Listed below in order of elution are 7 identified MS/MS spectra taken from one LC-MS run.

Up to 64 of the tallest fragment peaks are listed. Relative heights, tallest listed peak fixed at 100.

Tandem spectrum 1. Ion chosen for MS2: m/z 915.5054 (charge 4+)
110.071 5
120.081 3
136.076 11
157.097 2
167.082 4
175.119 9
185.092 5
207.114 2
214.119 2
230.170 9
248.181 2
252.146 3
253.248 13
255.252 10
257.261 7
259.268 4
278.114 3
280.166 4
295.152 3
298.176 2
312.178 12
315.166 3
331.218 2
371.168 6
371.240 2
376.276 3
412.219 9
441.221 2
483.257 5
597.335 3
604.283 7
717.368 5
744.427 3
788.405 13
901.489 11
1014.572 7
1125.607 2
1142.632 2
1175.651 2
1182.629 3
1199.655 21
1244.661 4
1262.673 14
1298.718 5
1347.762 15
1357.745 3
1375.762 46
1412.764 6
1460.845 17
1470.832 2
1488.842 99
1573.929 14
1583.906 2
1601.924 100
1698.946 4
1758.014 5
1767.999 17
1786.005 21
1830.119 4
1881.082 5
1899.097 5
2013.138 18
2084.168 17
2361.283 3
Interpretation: [+229.1629]-TFSGNRPSVSLLLPSLNAYNVGQLLAIYEHR
P(correct): 0.99
Formula: C163[13C]4H265N44[15N]O47
Backbone bonds with an ion: 21 of 30
Fragment matches:
110.071 5 imm H
120.081 3 imm F
136.076 11 imm Y
157.097 2 internal VG
167.082 4 internal PS-H2O
175.119 9 y(1)
185.092 5 internal PS
207.114 2 n/a
214.119 2 internal NV
230.170 9 intact tag
248.181 2 n/a
252.146 3 n/a
253.248 13 n/a
255.252 10 n/a
257.261 7 n/a
259.268 4 n/a
278.114 3 internal YN
280.166 4 internal LPS-H2O
295.152 3 y(2)-NH3
298.176 2 internal LPS
312.178 12 y(2)
315.166 3 internal SLN
331.218 2 b(1)
371.168 6 n/a
371.240 2 n/a
376.276 3 n/a
412.219 9 internal PSLN
441.221 2 y(3)
483.257 5 internal PSLNA
597.335 3 n/a
604.283 7 y(4)
717.368 5 y(5)
744.427 3 n/a
788.405 13 y(6)
901.489 11 y(7)
1014.572 7 y(8)
1125.607 2 y(9)-NH3
1142.632 2 y(9)
1175.651 2 n/a
1182.629 3 y(10)-NH3
1199.655 21 y(10)
1244.661 4 b(10)-H2O
1262.673 14 b(10)
1298.718 5 y(11)
1347.762 15 a(11)
1357.745 3 b(11)-H2O
1375.762 46 b(11)
1412.764 6 y(12)
1460.845 17 a(12)
1470.832 2 b(12)-H2O
1488.842 99 b(12)
1573.929 14 a(13)
1583.906 2 b(13)-H2O
1601.924 100 b(13)
1698.946 4 n/a
1758.014 5 a(15)
1767.999 17 b(15)-H2O
1786.005 21 b(15)
1830.119 4 n/a
1881.082 5 b(16)-H2O
1899.097 5 b(16)
2013.138 18 b(17)
2084.168 17 b(18)
2361.283 3 b(20)

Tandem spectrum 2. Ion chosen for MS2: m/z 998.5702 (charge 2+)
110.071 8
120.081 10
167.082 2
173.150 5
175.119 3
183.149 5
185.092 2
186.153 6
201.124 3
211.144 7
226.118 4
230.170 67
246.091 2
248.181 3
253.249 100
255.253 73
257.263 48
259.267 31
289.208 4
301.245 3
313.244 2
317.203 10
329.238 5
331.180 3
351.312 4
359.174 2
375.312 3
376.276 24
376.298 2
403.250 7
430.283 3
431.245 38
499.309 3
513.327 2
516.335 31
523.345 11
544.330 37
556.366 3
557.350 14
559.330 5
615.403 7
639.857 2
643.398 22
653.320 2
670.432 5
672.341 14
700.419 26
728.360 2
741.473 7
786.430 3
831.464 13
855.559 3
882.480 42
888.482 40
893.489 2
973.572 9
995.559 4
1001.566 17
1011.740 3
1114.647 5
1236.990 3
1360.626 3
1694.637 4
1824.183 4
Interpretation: [+229.1629]-SNLVGMGIIPLC[+45.9877]FK[+229.1629]
P(correct): 0.90
Fragment matches:
110.071 8 n/a
120.081 10 imm F
167.082 2 n/a
173.150 5 n/a
175.119 3 n/a
183.149 5 internal IP-CO
185.092 2 n/a
186.153 6 n/a
201.124 3 n/a
211.144 7 internal IP
226.118 4 n/a
230.170 67 intact tag
246.091 2 internal GMG
248.181 3 n/a
253.249 100 n/a
255.253 73 n/a
257.263 48 n/a
259.267 31 n/a
289.208 4 a(1)
301.245 3 n/a
313.244 2 n/a
317.203 10 b(1)
329.238 5 n/a
331.180 3 n/a
351.312 4 n/a
359.174 2 internal GMGI
375.312 3 n/a
376.276 24 y(1)
376.298 2 n/a
403.250 7 a(2)
430.283 3 n/a
431.245 38 b(2)
499.309 3 n/a
513.327 2 n/a
516.335 31 a(3)
523.345 11 y(2)
544.330 37 b(3)
556.366 3 n/a
557.350 14 n/a
559.330 5 n/a
615.403 7 a(4)
639.857 2 n/a
643.398 22 b(4)
653.320 2 n/a
670.432 5 n/a
672.341 14 y(3)
700.419 26 b(5)
728.360 2 n/a
741.473 7 n/a
786.430 3 n/a
831.464 13 b(6)
855.559 3 n/a
882.480 42 y(5)
888.482 40 b(7)
893.489 2 n/a
973.572 9 a(8)
995.559 4 y(6)
1001.566 17 b(8)
1011.740 3 n/a
1114.647 5 b(9)
1236.990 3 n/a
1360.626 3 n/a
1694.637 4 n/a
1824.183 4 n/a

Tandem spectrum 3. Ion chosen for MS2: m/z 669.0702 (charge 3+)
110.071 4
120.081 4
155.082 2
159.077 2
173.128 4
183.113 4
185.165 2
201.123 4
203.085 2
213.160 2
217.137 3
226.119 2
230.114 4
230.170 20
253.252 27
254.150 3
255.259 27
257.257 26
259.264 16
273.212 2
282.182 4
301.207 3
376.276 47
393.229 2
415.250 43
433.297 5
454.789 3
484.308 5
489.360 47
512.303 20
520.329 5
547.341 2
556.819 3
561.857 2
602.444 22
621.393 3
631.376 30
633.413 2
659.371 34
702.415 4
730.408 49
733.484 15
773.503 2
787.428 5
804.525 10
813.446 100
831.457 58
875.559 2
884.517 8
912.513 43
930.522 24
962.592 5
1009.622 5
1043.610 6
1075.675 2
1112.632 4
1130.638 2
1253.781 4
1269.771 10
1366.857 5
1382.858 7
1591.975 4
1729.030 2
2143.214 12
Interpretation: [+229.1629]-ANPFATVLSAAMLLK[+229.1629]
P(correct): 0.99
Formula: C87[13C]8H159N19[15N]2O23S
Backbone bonds with an ion: 14 of 14
Fragment matches:
110.071 4 n/a
120.081 4 imm F
155.082 2 n/a
159.077 2 internal SA
173.128 4 internal TV-CO
183.113 4 internal TV-H2O
185.165 2 internal VL-CO
201.123 4 internal TV
203.085 2 internal AM
213.160 2 internal VL
217.137 3 n/a
226.119 2 n/a
230.114 4 internal SAA
230.170 20 intact tag
253.252 27 n/a
254.150 3 n/a
255.259 27 n/a
257.257 26 n/a
259.264 16 n/a
273.212 2 a(1)
282.182 4 n/a
301.207 3 b(1)
376.276 47 y(1)
393.229 2 n/a
415.250 43 b(2)
433.297 5 n/a
454.789 3 n/a
484.308 5 a(3)
489.360 47 y(2)
512.303 20 b(3)
520.329 5 n/a
547.341 2 n/a
556.819 3 n/a
561.857 2 n/a
602.444 22 y(3)
621.393 3 n/a
631.376 30 a(4)
633.413 2 n/a
659.371 34 b(4)
702.415 4 a(5)
730.408 49 b(5)
733.484 15 y(4)
773.503 2 n/a
787.428 5 n/a
804.525 10 y(5)
813.446 100 b(6)-H2O
831.457 58 b(6)
875.559 2 y(6)
884.517 8 n/a
912.513 43 b(7)-H2O
930.522 24 b(7)
962.592 5 y(7)
1009.622 5 n/a
1043.610 6 b(8)
1075.675 2 y(8)
1112.632 4 b(9)-H2O
1130.638 2 b(9)
1253.781 4 n/a
1269.771 10 n/a
1366.857 5 n/a
1382.858 7 n/a
1591.975 4 n/a
1729.030 2 n/a
2143.214 12 n/a

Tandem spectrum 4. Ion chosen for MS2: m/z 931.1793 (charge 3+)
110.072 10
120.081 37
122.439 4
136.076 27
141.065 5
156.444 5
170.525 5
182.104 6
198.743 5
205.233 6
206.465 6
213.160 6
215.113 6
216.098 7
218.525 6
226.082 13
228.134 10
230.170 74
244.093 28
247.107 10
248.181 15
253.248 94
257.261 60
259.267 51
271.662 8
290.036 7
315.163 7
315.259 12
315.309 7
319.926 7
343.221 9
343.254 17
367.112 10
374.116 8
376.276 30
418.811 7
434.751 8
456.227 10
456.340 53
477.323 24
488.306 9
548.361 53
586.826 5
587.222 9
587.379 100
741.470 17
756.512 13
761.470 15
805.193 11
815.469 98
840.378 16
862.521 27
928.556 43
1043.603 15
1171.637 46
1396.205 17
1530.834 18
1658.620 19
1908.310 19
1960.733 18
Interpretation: [+229.1629]-ILMPMINEAFYTLYTNVATK[+229.1629]
P(correct): 0.99
Formula: C124[13C]8H209N25[15N]2O34S2
Backbone bonds with an ion: 11 of 19
Fragment matches:
110.072 10 n/a
120.081 37 imm F
122.439 4 n/a
136.076 27 imm Y
141.065 5 n/a
156.444 5 n/a
170.525 5 n/a
182.104 6 n/a
198.743 5 n/a
205.233 6 n/a
206.465 6 n/a
213.160 6 n/a
215.113 6 n/a
216.098 7 internal TN
218.525 6 n/a
226.082 13 internal NE-H2O
228.134 10 internal IN
230.170 74 intact tag
244.093 28 internal NE
247.107 10 n/a
248.181 15 n/a
253.248 94 n/a
257.261 60 n/a
259.267 51 n/a
271.662 8 n/a
290.036 7 n/a
315.163 7 n/a
315.259 12 a(1)
315.309 7 n/a
319.926 7 n/a
343.221 9 n/a
343.254 17 b(1)
367.112 10 n/a
374.116 8 n/a
376.276 30 y(1)
418.811 7 n/a
434.751 8 n/a
456.227 10 internal PMIN
456.340 53 b(2)
477.323 24 y(2)
488.306 9 n/a
548.361 53 y(3)
586.826 5 n/a
587.222 9 n/a
587.379 100 b(3)
741.470 17 n/a
756.512 13 n/a
761.470 15 y(5)
805.193 11 n/a
815.469 98 b(5)
840.378 16 n/a
862.521 27 y(6)
928.556 43 b(6)
1043.603 15 n/a
1171.637 46 b(8)
1396.205 17 n/a
1530.834 18 n/a
1658.620 19 n/a
1908.310 19 n/a
1960.733 18 n/a

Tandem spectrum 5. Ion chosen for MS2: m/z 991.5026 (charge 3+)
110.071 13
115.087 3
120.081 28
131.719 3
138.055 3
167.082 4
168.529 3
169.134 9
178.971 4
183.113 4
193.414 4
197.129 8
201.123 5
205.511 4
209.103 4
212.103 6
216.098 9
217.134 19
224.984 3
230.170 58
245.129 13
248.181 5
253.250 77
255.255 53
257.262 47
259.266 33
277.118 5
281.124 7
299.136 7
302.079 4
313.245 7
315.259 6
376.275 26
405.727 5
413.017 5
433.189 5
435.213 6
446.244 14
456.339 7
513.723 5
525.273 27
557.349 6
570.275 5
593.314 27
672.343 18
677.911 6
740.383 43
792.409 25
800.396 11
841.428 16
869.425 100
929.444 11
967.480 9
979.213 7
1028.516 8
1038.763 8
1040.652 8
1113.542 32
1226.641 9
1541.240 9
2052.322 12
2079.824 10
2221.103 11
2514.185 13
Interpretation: [+229.1629]-SEFFEPFIMGLTNTTVEQFC[+45.9877]K[+229.1629]
P(correct): 0.90
Fragment matches:
110.071 13 n/a
115.087 3 n/a
120.081 28 imm F
131.719 3 n/a
138.055 3 n/a
167.082 4 n/a
168.529 3 n/a
169.134 9 n/a
178.971 4 n/a
183.113 4 n/a
193.414 4 n/a
197.129 8 n/a
201.123 5 n/a
205.511 4 n/a
209.103 4 n/a
212.103 6 n/a
216.098 9 n/a
217.134 19 n/a
224.984 3 n/a
230.170 58 intact tag
245.129 13 n/a
248.181 5 n/a
253.250 77 n/a
255.255 53 n/a
257.262 47 n/a
259.266 33 n/a
277.118 5 n/a
281.124 7 n/a
299.136 7 n/a
302.079 4 n/a
313.245 7 n/a
315.259 6 n/a
376.275 26 y(1)
405.727 5 n/a
413.017 5 n/a
433.189 5 n/a
435.213 6 n/a
446.244 14 b(2)
456.339 7 n/a
513.723 5 n/a
525.273 27 y(2)
557.349 6 n/a
570.275 5 n/a
593.314 27 b(3)
672.343 18 y(3)
677.911 6 n/a
740.383 43 b(4)
792.409 25 n/a
800.396 11 y(4)
841.428 16 a(5)
869.425 100 b(5)
929.444 11 y(5)
967.480 9 n/a
979.213 7 n/a
1028.516 8 y(6)
1038.763 8 n/a
1040.652 8 n/a
1113.542 32 b(7)
1226.641 9 b(8)
1541.240 9 n/a
2052.322 12 n/a
2079.824 10 n/a
2221.103 11 n/a
2514.185 13 n/a

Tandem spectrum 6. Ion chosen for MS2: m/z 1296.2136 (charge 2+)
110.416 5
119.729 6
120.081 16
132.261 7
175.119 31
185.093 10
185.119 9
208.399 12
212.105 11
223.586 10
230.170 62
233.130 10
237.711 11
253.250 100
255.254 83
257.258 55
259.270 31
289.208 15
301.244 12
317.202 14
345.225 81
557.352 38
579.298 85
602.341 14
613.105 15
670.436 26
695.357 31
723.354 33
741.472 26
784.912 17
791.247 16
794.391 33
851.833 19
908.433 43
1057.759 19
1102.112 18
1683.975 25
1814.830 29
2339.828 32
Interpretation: [+229.1629]-SFDGSANPYLGLAAILAAGIDGLR
P(correct): 0.90
Formula: C114[13C]4H188N29[15N]O35
Backbone bonds with an ion: 7 of 23
Fragment matches:
110.416 5 n/a
119.729 6 n/a
120.081 16 imm F
132.261 7 n/a
175.119 31 y(1)
185.093 10 n/a
185.119 9 n/a
208.399 12 n/a
212.105 11 n/a
223.586 10 n/a
230.170 62 intact tag
233.130 10 n/a
237.711 11 n/a
253.250 100 n/a
255.254 83 n/a
257.258 55 n/a
259.270 31 n/a
289.208 15 a(1)
301.244 12 n/a
317.202 14 b(1)
345.225 81 y(3)
557.352 38 n/a
579.298 85 b(3)
602.341 14 n/a
613.105 15 n/a
670.436 26 n/a
695.357 31 a(5)
723.354 33 b(5)
741.472 26 n/a
784.912 17 n/a
791.247 16 n/a
794.391 33 b(6)
851.833 19 n/a
908.433 43 b(7)
1057.759 19 n/a
1102.112 18 n/a
1683.975 25 y(17)
1814.830 29 n/a
2339.828 32 n/a

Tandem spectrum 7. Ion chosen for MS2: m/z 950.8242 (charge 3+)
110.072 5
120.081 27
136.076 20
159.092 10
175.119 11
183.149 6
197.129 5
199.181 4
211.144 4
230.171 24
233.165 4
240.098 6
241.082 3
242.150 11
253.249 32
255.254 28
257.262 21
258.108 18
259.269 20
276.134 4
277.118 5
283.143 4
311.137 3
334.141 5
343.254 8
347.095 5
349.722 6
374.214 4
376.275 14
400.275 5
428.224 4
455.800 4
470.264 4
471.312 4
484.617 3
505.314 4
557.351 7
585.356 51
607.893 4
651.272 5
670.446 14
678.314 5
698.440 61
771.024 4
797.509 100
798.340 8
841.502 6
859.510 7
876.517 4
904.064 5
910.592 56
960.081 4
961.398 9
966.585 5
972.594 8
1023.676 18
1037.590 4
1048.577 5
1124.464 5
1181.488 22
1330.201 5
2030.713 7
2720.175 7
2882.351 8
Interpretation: [+229.1629]-LGANIVLIQELFEGYYFC[+45.9877]QAQR
P(correct): 0.90
Fragment matches:
110.072 5 n/a
120.081 27 imm F
136.076 20 imm Y
159.092 10 n/a
175.119 11 y(1)
183.149 6 n/a
197.129 5 n/a
199.181 4 n/a
211.144 4 n/a
230.171 24 intact tag
233.165 4 n/a
240.098 6 internal QE-H2O
241.082 3 n/a
242.150 11 internal IQ
253.249 32 n/a
255.254 28 n/a
257.262 21 n/a
258.108 18 internal QE
259.269 20 n/a
276.134 4 n/a
277.118 5 internal FE
283.143 4 internal YF-CO
311.137 3 internal YF
334.141 5 internal FEG
343.254 8 b(1)
347.095 5 n/a
349.722 6 n/a
374.214 4 y(3)
376.275 14 n/a
400.275 5 b(2)
428.224 4 n/a
455.800 4 n/a
470.264 4 n/a
471.312 4 b(3)
484.617 3 n/a
505.314 4 n/a
557.351 7 n/a
585.356 51 b(4)
607.893 4 n/a
651.272 5 y(5)
670.446 14 a(5)
678.314 5 n/a
698.440 61 b(5)
771.024 4 n/a
797.509 100 b(6)
798.340 8 y(6)
841.502 6 n/a
859.510 7 n/a
876.517 4 n/a
904.064 5 n/a
910.592 56 b(7)
960.081 4 n/a
961.398 9 y(7)
966.585 5 n/a
972.594 8 n/a
1023.676 18 b(8)
1037.590 4 n/a
1048.577 5 n/a
1124.464 5 y(8)
1181.488 22 y(9)
1330.201 5 n/a
2030.713 7 n/a
2720.175 7 n/a
2882.351 8 n/a

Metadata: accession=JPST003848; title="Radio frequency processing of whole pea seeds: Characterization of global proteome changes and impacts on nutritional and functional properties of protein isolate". The sample derives from Lathyrus oleraceus subsp. oleraceus. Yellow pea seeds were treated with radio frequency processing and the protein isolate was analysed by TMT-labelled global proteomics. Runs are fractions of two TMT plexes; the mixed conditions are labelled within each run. Sample conditions: material: seed protein isolate. Digestion was done with trypsin. For these measurements the instrument was Q Exactive.